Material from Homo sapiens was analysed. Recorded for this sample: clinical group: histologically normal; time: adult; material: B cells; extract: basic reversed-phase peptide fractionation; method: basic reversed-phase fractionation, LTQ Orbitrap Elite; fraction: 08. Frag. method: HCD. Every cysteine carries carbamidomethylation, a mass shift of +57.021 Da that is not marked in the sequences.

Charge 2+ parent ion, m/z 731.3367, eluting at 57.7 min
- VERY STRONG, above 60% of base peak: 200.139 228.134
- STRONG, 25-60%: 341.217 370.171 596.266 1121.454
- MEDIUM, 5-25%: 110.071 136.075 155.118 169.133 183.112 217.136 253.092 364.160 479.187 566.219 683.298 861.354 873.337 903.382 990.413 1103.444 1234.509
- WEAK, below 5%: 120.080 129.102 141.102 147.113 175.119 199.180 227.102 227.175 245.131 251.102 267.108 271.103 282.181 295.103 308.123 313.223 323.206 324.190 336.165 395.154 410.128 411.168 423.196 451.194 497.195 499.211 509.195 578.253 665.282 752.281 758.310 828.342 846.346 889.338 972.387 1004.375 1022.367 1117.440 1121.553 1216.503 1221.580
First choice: NLIMSGYSPEHDV [99%]
Modifications: none
Precursor error: -1.2 ppm
Intensity explained: 79%
Protein: AP-1 complex subunit gamma-1 (AP1G1, O43747)
Protein positions: 225-237
Precursor neutral mass: 1460.659 Da
Labelled peaks: immonium H 110.071, immonium Y 136.075, LI-CO internal 199.180, a2 200.139, IM-CO internal 217.136, PE internal 227.102, LI internal 227.175, b2 228.134, IM internal 245.131, YS internal 251.102, HD internal 253.092, EH internal 267.108, SGY internal 308.123, a3 313.223, b3-H2O 323.206, b3-NH3 324.190, b3 341.217, PEH internal 364.160, y3 370.171, SGYS internal 395.154, SPEH internal 451.194, PEHD internal 479.187, y4 499.211, y5-H2O 578.253, y5 596.266, y6-H2O 665.282, y6 683.298, y7-H2O 828.342, y8 903.382, y9 990.413, y10-H2O 1103.444, y10 1121.454